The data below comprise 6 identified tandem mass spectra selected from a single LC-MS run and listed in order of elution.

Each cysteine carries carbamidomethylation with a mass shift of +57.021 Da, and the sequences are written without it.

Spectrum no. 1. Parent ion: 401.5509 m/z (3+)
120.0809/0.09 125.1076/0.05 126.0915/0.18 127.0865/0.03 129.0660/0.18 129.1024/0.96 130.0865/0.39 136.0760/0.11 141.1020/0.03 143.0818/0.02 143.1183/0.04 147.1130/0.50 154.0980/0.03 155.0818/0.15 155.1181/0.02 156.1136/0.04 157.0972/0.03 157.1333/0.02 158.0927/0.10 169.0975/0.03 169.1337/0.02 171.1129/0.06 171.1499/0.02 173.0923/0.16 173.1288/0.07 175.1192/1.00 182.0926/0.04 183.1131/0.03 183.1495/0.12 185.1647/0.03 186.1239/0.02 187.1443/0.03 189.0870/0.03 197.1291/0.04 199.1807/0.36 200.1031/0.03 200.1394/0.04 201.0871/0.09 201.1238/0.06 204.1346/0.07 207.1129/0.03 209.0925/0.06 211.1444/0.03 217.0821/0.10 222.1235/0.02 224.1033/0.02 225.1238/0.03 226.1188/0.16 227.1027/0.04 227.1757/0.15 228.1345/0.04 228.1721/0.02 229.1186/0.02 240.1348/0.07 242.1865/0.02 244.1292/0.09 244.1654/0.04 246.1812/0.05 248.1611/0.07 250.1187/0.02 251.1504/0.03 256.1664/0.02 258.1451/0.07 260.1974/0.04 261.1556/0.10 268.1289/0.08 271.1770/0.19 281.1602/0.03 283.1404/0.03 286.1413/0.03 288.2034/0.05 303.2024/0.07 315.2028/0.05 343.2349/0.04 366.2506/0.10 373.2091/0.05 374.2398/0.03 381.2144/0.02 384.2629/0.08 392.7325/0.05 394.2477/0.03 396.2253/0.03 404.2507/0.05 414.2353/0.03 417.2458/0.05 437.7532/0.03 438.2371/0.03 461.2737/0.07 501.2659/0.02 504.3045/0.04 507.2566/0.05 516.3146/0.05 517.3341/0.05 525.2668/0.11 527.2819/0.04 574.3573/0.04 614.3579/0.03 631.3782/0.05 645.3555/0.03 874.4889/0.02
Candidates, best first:
* GAAEGDKLSLNK (prob. 99%)
Peak assignments: y1-H2O+ 129.1024, y1+ 147.1130, y1-NH3+ 130.0865, b2+ 129.0660, y2+ 261.1556, y2-NH3+ 244.1292, y4+ 461.2737, y5+ 574.3573, b3-H2O+ 182.0926, y8++ 437.7532, y3+ 374.2398, b3+ 200.1031

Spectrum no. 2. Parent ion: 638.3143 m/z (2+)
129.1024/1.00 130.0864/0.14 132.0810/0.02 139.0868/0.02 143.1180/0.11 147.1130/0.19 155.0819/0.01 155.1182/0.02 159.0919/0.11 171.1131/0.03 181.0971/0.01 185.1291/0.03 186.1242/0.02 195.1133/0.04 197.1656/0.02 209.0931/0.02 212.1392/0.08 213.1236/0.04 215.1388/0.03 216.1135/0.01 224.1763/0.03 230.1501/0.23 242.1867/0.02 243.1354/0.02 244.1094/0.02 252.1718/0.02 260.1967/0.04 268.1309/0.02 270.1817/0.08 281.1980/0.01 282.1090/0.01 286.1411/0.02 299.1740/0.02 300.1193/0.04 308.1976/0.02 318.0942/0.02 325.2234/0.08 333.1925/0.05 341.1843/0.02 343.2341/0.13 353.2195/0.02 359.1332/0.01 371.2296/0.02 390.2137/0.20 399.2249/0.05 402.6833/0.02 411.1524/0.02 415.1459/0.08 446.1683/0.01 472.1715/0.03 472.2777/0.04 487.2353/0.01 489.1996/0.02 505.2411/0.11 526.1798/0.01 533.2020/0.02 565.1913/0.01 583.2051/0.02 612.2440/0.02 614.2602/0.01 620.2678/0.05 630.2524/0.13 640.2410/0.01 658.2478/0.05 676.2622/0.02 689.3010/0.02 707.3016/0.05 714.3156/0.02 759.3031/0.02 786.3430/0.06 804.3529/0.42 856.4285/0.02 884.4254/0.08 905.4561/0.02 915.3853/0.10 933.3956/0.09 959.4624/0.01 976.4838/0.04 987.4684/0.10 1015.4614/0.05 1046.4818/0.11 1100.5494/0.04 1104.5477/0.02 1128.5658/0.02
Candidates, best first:
* TKIEPSDDGWK (prob. 99%)
Peak assignments: y1-H2O+ 129.1024, y7+ 804.3529, b2+ 230.1501, y3+ 390.2137, y1+ 147.1130, y1-NH3+ 130.0864, b3+ 343.2341, y4+ 505.2411, imm W 159.0919, y9+ 1046.4818, y8-H2O+ 915.3853, y8+ 933.3956, internal PSDD 415.1459, b2-H2O+ 212.1392, b3-H2O+ 325.2234, y7-H2O+ 786.3430, y2+ 333.1925, y5+ 620.2678, internal PSDDGW 658.2478, y6+ 707.3016, b4+ 472.2777, b2-NH3+ 213.1236, internal PSD 300.1193, internal PSDDG 472.1715, internal IE-CO 215.1388, internal IE 243.1354, internal GW 244.1094, y7++ 402.6833, internal KI 242.1867, internal KIE-H2O 353.2195, internal KIE 371.2296, internal SDD 318.0942, y4-H2O+ 487.2353, internal GW-CO 216.1135, internal PSD-H2O 282.1090, internal DGW 359.1332
Probable second peptide in the scan: GLQADRENMLK/2 at m/z 637.83, with b2+ 171.1131, y2+ 260.1967, b3+ 299.1740, b8+ 884.4254, y7+ 905.4561, y8+ 976.4838, b9+ 1015.4614, y9+ 1104.5477

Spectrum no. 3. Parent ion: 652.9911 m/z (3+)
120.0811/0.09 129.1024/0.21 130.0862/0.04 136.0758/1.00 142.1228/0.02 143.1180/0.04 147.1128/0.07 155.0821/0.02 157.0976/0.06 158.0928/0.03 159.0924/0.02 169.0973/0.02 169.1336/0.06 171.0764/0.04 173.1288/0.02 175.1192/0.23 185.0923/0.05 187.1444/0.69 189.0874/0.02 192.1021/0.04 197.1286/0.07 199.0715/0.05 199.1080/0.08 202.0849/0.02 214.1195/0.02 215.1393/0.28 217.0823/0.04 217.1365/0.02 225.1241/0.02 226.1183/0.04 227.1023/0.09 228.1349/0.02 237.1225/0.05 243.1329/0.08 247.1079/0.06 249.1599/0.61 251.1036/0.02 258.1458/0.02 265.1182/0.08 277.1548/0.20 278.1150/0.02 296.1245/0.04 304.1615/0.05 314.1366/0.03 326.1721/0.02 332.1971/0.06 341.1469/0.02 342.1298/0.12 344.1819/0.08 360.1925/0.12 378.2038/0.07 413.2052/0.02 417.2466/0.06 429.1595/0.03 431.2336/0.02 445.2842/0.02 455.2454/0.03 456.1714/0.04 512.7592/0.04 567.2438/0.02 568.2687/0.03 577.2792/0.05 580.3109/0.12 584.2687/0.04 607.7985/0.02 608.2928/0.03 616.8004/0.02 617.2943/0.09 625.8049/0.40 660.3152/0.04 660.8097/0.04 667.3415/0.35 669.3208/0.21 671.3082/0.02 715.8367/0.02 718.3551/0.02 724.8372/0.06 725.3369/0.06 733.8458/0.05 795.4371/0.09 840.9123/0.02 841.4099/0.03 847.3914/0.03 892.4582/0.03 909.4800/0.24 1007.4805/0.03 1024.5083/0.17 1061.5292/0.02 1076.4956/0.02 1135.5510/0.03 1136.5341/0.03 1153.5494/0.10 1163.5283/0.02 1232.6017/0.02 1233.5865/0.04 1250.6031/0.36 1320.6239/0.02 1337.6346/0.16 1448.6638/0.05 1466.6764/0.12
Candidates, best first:
* IYTIESPEDNKSYLER (prob. 99%)
Peak assignments: imm Y 136.0758, internal TI-CO 187.1444, a2+ 249.1599, y10++ 625.8049, y10+ 1250.6031, y5+ 667.3415, internal TI 215.1393, y7+ 909.4800, y1+ 175.1192, y11++ 669.3208, b2+ 277.1548, y8+ 1024.5083, y11+ 1337.6346, internal PED 342.1298, b3-H2O+ 360.1925, y4+ 580.3109, y12+ 1466.6764, y9+ 1153.5494, internal PE 227.1023, y6+ 795.4371, y10-NH3++ 617.2943, internal PE-CO 199.1080, internal IE 243.1329, internal TIE 344.1819, internal YT 265.1182, internal TI-H2O 197.1286, b3+ 378.2038, y3+ 417.2466, internal SP-CO 157.0976, y12-H2O++ isotope 725.3369, internal YT-H2O 247.1079, y12-H2O++ 724.8372, y2+ 304.1615, internal YT-CO 237.1225, y12++ 733.8458, y9++ 577.2792, internal ES-H2O 199.0715, internal SP 185.0923, y12-H2O+ 1448.6638, internal ESP-H2O 296.1245, internal PEDNK 584.2687, y10-NH3+ 1233.5865, y11-NH3++ 660.8097, y11-H2O++ 660.3152, internal ES 217.0823, internal PEDN 456.1714, y8++ 512.7592, y7++ 455.2454, y9-H2O++ 568.2687, y7-NH3+ 892.4582, y8-NH3+ 1007.4805, internal SPED 429.1595, y9-NH3+ 1136.5341, y14++ isotope 841.4099, internal ESP 314.1366, y1-NH3+ 158.0928, y10-H2O++ 616.8004, internal ES-CO 189.0874, internal IE-H2O 225.1241, y14++ 840.9123, internal TIE-H2O 326.1721, internal SY 251.1036, y10-H2O+ 1232.6017

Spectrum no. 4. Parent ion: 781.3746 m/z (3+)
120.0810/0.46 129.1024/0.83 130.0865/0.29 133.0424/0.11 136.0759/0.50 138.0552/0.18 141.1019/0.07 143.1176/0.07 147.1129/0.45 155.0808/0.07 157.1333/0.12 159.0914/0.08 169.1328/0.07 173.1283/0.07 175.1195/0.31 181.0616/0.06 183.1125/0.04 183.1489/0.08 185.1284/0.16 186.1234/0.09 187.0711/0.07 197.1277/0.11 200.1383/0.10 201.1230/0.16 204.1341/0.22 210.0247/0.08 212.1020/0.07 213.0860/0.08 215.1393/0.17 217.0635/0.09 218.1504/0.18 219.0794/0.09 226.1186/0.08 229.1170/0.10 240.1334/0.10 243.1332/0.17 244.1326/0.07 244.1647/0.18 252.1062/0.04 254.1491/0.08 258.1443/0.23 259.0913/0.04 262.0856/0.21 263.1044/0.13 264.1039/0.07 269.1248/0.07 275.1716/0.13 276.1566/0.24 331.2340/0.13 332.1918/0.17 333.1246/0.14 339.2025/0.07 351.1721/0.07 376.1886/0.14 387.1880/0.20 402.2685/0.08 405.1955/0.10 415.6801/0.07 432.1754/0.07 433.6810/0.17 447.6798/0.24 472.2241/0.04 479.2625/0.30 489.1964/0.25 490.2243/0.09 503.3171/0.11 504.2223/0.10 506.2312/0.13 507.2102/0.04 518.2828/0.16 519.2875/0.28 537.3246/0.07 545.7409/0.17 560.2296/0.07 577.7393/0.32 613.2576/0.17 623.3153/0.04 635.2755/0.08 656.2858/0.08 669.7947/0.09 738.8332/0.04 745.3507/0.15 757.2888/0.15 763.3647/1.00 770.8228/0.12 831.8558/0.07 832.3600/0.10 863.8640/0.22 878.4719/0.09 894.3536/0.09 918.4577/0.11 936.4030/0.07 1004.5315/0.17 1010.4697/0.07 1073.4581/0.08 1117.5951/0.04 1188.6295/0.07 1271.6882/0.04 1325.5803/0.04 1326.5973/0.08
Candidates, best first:
* M[Oxidation]NAHSAEHLM[Oxidation]AISDEGITALAK (prob. 99%)
Peak assignments: y1-H2O+ 129.1024, y1+ 147.1129, b10++ 577.7393, y1-NH3+ 130.0865, b8++ 447.6798, b16++ 863.8640, b2+ 262.0856, internal AISD 387.1880, y2+ 218.1504, y10+ 1004.5315, b11++ 613.2576, y2-NH3+ 201.1230, b7+ 757.2888, b3+ 333.1246, y3+ 331.2340, b14++ 770.8228, y5+ 503.3171, y2-H2O+ 200.1383, b9++ 504.2223, b8+ 894.3536, b12++ 669.7947, y4+ 402.2685, y12+ 1188.6295, b3-CH4SO+ 269.1248, y13-CH4SO+ 1271.6882, y11+ 1117.5951

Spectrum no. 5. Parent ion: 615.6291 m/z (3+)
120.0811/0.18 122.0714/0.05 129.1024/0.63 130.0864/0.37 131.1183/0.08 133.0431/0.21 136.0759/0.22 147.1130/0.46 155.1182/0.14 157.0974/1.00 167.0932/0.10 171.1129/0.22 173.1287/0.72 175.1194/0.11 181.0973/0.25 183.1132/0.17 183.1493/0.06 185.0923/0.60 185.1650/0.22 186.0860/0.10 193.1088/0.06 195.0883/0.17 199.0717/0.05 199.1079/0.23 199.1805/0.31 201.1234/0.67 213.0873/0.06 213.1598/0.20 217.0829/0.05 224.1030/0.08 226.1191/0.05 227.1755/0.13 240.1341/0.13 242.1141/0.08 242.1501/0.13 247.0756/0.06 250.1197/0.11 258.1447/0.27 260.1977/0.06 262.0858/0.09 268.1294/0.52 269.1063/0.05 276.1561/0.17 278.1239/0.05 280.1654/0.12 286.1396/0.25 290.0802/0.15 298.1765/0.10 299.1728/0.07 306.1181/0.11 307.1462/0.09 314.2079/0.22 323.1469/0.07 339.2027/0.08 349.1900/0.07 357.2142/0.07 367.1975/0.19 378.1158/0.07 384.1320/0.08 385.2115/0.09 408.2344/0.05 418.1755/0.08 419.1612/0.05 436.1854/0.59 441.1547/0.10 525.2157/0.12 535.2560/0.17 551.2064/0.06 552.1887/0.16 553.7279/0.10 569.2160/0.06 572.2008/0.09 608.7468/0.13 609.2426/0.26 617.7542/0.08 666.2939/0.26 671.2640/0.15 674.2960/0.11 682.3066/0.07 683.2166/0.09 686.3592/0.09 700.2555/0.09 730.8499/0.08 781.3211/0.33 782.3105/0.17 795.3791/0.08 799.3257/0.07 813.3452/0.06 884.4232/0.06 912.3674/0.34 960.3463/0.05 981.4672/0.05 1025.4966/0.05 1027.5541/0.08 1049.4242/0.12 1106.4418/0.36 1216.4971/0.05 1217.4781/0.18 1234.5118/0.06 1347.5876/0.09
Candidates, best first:
* SPTVIIQGHMDMVCEK (prob. 99%)
Peak assignments: a2+ 157.0974, internal TV-CO 173.1287, internal TV 201.1234, y1-H2O+ 129.1024, b2+ 185.0923, y3+ 436.1854, y4++ 268.1294, y1+ 147.1130, y1-NH3+ 130.0864, y9+ 1106.4418, y7+ 912.3674, y6+ 781.3211, internal II-CO 199.1805, a3+ 258.1447, y5+ 666.2939, y10-NH3++ 609.2426, b3+ 286.1396, internal PT-H2O 181.0973, internal PT 199.1079, internal VI-CO 185.1650, internal PT-CO 171.1129, internal TVI 314.2079, imm C(cam) 133.0431, internal VI 213.1598, b4-H2O+ 367.1975, y10-NH3+ 1217.4781, internal TV-H2O 183.1132, y2+ 276.1561, y4+ 535.2560, internal GH 195.0883, internal CE 290.0802, internal IQ 242.1501, internal II 227.1755, y10-H2O++ 608.7468, y8+ 1049.4242, y8++ 525.2157, internal PTV-H2O 280.1654, y11++ 674.2960, internal GHMD 441.1547, y9++ 553.7279, internal GH-CO 167.0932, internal PTV 298.1765, internal QG 186.0860, b4+ 385.2115, y11+ 1347.5876, internal CE-CO 262.0858, y12++ 730.8499, y10++ 617.7542, y3-H2O+ 418.1755, internal HMD 384.1320, a4+ 357.2142, internal MDM 378.1158, internal IQG 299.1728, internal QGH 323.1469, internal MD 247.0756, y10+ 1234.5118, y10-H2O+ 1216.4971, internal HM 269.1063, y3-NH3+ 419.1612

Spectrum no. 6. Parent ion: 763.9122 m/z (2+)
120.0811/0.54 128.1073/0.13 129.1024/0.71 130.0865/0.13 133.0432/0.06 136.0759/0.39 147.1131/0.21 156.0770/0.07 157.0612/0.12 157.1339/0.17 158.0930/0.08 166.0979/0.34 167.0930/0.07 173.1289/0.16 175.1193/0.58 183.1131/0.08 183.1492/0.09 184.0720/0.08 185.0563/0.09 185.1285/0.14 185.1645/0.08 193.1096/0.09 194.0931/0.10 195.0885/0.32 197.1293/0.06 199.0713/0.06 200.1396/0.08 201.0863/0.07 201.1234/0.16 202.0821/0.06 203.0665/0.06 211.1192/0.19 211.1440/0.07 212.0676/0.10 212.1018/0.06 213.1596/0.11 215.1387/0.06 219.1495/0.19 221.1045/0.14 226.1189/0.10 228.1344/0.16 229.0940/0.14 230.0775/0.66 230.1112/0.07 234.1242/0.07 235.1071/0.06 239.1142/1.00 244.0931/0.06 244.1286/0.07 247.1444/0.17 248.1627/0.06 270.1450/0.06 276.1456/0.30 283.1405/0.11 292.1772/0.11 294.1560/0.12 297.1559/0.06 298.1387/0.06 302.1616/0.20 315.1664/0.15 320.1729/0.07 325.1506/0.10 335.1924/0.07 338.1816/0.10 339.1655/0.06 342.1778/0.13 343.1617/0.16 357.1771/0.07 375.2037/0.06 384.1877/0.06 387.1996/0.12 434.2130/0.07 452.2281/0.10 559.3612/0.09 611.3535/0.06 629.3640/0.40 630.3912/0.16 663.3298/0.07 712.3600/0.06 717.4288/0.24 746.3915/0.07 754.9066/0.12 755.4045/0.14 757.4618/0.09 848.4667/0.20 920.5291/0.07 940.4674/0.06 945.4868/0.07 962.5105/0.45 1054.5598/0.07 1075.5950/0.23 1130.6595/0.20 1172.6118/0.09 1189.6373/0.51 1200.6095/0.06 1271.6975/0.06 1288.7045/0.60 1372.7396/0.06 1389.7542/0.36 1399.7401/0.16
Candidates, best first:
* HTVNLNMSAGTLLR (prob. 99%)
Peak assignments: b2+ 239.1142, y12+ 1288.7045, y1+ 175.1193, y11+ 1189.6373, y9+ 962.5105, y13+ 1389.7542, y7+ 717.4288, y10+ 1075.5950, y8+ 848.4667, a2+ 211.1192, y6+ 630.3912, internal TVN 315.1664, b2-H2O+ 221.1045, parent-NH3++ 755.4045, internal NLN 342.1778, parent-H2O++ 754.9066, b3+ 338.1816, b4+ 452.2281, y11-NH3+ 1172.6118, y5+ 559.3612, y1-NH3+ 158.0930, b4-H2O+ 434.2130, y9-NH3+ 945.4868, b3-H2O+ 320.1729, internal TVN-H2O 297.1559, y13-NH3+ 1372.7396

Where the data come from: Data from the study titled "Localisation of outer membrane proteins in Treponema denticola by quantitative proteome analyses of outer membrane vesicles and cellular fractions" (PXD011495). Species sampled: Treponema denticola ATCC 35405. Recorded for this sample: strain: ATCC 35405. Enzyme: trypsin. The measurements used Q Exactive as the mass spectrometer and HCD for fragmentation.